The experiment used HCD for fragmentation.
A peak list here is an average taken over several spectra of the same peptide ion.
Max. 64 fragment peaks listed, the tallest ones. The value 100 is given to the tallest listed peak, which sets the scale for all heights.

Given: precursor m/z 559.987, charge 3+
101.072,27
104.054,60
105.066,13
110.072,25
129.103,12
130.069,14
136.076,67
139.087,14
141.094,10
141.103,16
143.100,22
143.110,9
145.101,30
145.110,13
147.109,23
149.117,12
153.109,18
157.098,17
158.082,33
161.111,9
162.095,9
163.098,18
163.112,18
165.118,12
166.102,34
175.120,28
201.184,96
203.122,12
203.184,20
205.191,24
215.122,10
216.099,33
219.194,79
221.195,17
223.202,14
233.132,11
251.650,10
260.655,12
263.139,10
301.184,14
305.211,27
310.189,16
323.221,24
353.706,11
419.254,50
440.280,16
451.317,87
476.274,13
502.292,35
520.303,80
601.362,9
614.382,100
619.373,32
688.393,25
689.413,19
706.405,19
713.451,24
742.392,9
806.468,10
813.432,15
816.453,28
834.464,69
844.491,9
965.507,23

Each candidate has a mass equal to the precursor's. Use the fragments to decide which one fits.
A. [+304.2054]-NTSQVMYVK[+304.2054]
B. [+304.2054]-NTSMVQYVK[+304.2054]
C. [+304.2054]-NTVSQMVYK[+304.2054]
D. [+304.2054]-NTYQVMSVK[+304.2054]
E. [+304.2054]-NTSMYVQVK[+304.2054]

Best fit: C

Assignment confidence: confident
Labelled peaks:
101.072  imm Q
104.054  imm M
136.076  imm Y
216.099  int. SQ
263.139  int. VY
305.211  cleaved tag
419.254  b(1)
451.317  y(1)
502.292  b(2)-H2O
520.303  b(2)
601.362  b(3)-H2O
614.382  y(2)
619.373  b(3)
688.393  b(4)-H2O
706.405  b(4)
713.451  y(3)
806.468  a(5)
816.453  b(5)-H2O
834.464  b(5)
844.491  y(4)
965.507  b(6)